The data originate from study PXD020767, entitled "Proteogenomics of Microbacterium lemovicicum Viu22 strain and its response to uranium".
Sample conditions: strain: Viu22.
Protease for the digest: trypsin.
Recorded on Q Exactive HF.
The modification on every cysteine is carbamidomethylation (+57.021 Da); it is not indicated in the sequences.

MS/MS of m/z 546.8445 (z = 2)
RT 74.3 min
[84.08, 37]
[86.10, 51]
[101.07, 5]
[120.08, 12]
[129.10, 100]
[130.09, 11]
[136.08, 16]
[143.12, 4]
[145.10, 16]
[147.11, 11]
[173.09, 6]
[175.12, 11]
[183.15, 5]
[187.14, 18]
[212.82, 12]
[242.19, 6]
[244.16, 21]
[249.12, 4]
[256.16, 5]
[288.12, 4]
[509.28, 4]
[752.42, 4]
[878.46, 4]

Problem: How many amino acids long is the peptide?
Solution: 9 residues in total.

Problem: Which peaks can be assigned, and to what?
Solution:
147.11: y1 +K
244.16: y2 +P
752.42: y6
242.19: b2 +LK
129.10: y1-H2O
130.09: y1-NH3
509.28: int. FTFL
84.08: imm. K-NH3
86.10: imm. L/I
120.08: imm. F

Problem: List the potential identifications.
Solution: LKVFTFLPK
Reliability: almost certain